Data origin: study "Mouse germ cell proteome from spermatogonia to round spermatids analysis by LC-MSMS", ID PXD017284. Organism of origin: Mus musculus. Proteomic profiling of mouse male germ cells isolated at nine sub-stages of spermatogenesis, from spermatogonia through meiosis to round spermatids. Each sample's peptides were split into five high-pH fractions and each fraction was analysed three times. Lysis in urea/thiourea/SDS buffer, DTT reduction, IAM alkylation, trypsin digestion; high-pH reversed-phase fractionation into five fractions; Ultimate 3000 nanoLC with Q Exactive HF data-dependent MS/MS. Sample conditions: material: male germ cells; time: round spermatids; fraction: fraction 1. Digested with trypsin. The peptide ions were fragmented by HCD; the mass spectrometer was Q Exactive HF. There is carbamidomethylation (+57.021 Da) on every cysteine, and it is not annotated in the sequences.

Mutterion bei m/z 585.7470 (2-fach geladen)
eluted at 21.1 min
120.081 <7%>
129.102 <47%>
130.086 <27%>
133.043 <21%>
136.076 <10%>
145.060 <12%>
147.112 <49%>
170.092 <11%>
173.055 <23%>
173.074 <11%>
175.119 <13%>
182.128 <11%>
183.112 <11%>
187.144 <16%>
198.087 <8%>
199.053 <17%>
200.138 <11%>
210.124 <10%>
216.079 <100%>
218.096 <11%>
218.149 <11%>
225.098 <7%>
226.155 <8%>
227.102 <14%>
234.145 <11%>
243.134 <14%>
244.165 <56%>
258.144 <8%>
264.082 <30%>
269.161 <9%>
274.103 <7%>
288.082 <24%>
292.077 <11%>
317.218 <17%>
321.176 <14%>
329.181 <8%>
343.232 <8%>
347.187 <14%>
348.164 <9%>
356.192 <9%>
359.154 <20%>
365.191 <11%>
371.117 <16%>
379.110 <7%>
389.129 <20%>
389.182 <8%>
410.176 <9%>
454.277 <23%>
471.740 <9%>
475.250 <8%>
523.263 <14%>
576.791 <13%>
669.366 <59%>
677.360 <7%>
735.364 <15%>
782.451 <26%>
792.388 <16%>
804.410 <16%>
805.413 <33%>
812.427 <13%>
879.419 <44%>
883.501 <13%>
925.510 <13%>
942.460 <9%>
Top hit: CMSGPYQEAK (confidence 99%)
Modified residues: only the fixed ones; Chemical formula: C48H75N13O17S2; Monoisotopic mass: 1169.4845 Da; Intensity explained: 30%; Bond coverage: 7 of 9; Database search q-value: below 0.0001; Protein's organism: Mus musculus; Residues whose order the peaks leave open: C1-M2, P5-Y6
Fragment assignments:
129.102: y1-H2O
130.086: y1-NH3
133.043: a1
136.076: immonium Y
147.112: y1
200.138: y2-H2O
218.149: y2
264.082: a2
292.077: b2
329.181: y3-H2O
347.187: y3
379.110: b3
389.182: internal PYQ
475.250: y4
735.364: y6
792.388: y7
879.419: y8
Another precursor seems to contribute: DGDTLSQHGIK (2+, m/z 585.79): b2 173.055, b3 288.082, y3 317.218, b4 389.129, y4 454.277, y6 669.366, y7 782.451, y8 883.501